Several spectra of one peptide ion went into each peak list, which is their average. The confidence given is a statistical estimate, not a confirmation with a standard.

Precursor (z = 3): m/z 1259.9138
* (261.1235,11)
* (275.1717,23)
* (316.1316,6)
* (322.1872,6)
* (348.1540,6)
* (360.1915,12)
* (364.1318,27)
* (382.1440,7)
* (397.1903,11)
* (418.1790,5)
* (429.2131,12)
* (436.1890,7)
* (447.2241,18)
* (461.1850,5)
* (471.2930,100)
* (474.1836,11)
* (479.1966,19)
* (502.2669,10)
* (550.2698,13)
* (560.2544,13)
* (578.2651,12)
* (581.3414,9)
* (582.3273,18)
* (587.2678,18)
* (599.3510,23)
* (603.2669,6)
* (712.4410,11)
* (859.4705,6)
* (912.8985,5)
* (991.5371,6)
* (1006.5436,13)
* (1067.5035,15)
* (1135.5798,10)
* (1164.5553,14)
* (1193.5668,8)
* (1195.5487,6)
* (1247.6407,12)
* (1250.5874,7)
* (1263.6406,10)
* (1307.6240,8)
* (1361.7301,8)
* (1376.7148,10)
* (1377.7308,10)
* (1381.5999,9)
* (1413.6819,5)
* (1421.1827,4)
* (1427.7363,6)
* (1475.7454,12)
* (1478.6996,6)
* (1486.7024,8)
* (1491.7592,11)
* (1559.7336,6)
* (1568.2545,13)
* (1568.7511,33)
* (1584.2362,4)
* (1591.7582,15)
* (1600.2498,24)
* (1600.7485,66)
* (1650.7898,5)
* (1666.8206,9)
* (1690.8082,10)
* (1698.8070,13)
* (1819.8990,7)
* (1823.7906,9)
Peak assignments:
275.17 y(3)+
471.29 y(5)+
599.35 y(6)+
712.44 y(7)+
859.47 y(8)+
1006.54 y(9)+
1135.58 y(10)+
1263.64 y(11)+
1376.71 y(12)+
1491.76 y(13)+
1819.90 y(16)+
1193.57 y(22)++
1307.62 y(24)++
1421.18 y(26)++
1486.70 y(27)++
1600.75 y(29)++
1698.81 y(31)++
382.14 b(3)+
479.20 b(4)+
578.27 b(5)+
1164.56 b(10)+
582.33 y(6)-NH3+
1568.75 y(29)-CH4SO++
1591.76 y(29)-H2O++
1666.82 y(31)-CH4SO++
364.13 b(3)-H2O+
461.19 b(4)-H2O+
560.25 b(5)-H2O+
550.27 a(5)+
261.12 int. M[+15.9949]I
316.13 int. SMP
474.18 int. PMMN
587.27 int. PMMNI
1377.73 y(12)+ iso1
Best match: YSMPVPMMNIIN[+0.9840]GGEHADN[+0.9840]NVDIQEFM[+15.9949]IQPVGAK
Confidence: 0.45
Could also be: YSMPVPMMNIIN[+0.9840]GGEHADNN[+0.9840]VDIQEFM[+15.9949]IQPVGAK (0.40)
The doubt is over which residue is modified.
Organism: Escherichia coli

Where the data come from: The sample was prepared from Escherichia coli. Method used for fragmentation: HCD.